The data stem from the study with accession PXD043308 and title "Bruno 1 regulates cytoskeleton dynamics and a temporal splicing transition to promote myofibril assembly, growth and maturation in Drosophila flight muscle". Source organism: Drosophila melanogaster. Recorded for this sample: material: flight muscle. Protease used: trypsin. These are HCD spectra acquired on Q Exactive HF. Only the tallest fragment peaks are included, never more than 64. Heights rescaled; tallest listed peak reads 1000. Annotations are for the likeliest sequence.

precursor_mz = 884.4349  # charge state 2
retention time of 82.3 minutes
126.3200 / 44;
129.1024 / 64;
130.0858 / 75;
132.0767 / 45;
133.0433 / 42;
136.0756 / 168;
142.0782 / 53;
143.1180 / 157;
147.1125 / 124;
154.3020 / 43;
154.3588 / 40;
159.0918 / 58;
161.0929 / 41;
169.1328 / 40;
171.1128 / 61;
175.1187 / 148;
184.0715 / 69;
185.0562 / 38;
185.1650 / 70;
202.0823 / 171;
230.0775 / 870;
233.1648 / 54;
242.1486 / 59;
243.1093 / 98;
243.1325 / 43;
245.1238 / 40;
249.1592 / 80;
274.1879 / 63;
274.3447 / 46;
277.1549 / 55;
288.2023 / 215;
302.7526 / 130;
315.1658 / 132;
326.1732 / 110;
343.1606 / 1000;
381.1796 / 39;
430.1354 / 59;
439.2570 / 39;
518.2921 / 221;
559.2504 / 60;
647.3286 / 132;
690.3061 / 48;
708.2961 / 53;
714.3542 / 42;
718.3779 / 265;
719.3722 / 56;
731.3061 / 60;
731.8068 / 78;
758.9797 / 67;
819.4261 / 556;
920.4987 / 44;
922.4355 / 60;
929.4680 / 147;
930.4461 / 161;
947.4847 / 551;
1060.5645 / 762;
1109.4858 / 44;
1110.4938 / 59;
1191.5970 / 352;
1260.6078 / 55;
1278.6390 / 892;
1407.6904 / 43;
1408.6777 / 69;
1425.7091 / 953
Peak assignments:
| m/z | ion |
|---|---|
| 175.1187 | y1 |
| 202.0823 | a2 |
| 230.0775 | b2 |
| 242.1486 | internal-LQ |
| 243.1325 | internal-EL |
| 288.2023 | y2 |
| 315.1658 | a3 |
| 343.1606 | b3 |
| 518.2921 | y4 |
| 559.2504 | b5-H2O |
| 647.3286 | y5 |
| 708.2961 | b6 |
| 718.3779 | y6 |
| 819.4261 | y7 |
| 929.4680 | y8-H2O |
| 930.4461 | y8-NH3 |
| 947.4847 | y8 |
| 1060.5645 | y9 |
| 1191.5970 | y10 |
| 1260.6078 | y11-H2O |
| 1278.6390 | y11 |
| 1407.6904 | y12-H2O |
| 1408.6777 | y12-NH3 |
| 1425.7091 | y12 |
Candidates, best first:
1. NDIFSMLQTAETELR (99%)
Calculated monoisotopic mass: 1766.8509 Da
Backbone bonds with an ion: 12 of 14
Protein match: Muscle-specific protein 300 kDa (Msp300, M9MRD1)
Residues whose order the peaks leave open: N1-D2, T12-E13